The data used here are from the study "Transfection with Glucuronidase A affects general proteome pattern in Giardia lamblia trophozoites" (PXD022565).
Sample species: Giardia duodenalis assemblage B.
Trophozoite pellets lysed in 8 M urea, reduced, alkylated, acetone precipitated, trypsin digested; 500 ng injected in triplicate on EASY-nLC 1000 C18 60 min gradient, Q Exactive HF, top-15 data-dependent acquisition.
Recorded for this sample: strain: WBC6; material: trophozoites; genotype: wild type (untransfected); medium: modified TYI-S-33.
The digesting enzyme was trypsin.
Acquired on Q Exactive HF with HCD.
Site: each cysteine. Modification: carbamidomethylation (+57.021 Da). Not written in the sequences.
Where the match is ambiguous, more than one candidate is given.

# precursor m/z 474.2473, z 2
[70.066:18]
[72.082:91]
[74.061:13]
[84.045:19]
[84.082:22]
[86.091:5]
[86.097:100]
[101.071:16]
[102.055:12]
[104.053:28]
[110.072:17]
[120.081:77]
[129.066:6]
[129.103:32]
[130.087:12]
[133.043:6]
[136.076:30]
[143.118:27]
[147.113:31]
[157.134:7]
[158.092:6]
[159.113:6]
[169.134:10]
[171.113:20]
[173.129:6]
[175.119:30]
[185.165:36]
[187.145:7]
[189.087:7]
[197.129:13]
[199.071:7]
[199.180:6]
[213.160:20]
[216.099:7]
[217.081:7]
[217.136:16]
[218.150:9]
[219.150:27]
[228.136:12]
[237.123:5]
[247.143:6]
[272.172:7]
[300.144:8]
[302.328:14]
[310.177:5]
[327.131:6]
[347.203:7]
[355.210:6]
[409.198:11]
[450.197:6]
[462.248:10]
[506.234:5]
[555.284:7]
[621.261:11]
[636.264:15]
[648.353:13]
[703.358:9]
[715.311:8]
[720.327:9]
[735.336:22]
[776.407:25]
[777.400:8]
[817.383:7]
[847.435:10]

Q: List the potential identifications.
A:
#1 VLVGEMGDK	high, 98%

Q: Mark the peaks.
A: {"86.097": "immonium L/I", "72.082": "immonium V", "185.165": "a2", "129.103": "y1-H2O", "147.113": "y1", "104.053": "immonium M", "84.082": "immonium K-NH3", "735.336": "y7", "213.160": "b2", "84.045": "immonium E-H2O", "636.264": "y6", "102.055": "immonium E", "130.087": "y1-NH3", "450.197": "y4"}
Further peaks fit a co-eluting peptide: VAGASVVMGR (2+), giving b2 171.113, y1 175.119, b3 228.136, y4 462.248, y6 648.353, y8 776.407